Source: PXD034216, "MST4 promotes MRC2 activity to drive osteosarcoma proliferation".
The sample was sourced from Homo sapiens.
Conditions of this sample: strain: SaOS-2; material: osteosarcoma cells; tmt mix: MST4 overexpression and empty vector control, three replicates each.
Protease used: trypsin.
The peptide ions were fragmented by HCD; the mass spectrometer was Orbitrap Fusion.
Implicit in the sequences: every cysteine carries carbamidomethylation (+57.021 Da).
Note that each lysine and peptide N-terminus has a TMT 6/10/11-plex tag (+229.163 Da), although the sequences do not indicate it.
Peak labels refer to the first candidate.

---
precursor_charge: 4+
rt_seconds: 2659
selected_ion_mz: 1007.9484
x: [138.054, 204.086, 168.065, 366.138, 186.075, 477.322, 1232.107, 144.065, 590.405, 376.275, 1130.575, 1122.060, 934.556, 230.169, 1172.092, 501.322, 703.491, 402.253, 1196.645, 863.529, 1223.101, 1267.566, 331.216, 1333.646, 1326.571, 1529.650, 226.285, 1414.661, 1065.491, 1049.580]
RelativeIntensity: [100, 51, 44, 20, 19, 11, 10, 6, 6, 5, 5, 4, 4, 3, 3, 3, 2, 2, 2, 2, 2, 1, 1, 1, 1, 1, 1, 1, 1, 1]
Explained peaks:
376.275: y1
477.322: y2
590.405: y3
703.491: y4
863.529: y5
934.556: y6
1049.580: y7
1196.645: y8
331.216: b1
402.253: b2
501.322: b3
1326.571: b10
138.054: ox HexNAc fragment
144.065: ox HexNAc fragment
168.065: ox HexNAc-2H2O
186.075: ox HexNAc-H2O
204.086: ox HexNAc
366.138: ox HexHexNAc
1130.575: Y0++
1232.107: Y1++
1333.646: Y2++
1414.661: Y3++
230.169: tag ion
Shortlist:
- TAVNCSSDFDACLITK, glycosylated (about 1769 Da of glycan, composition uncertain) (90%)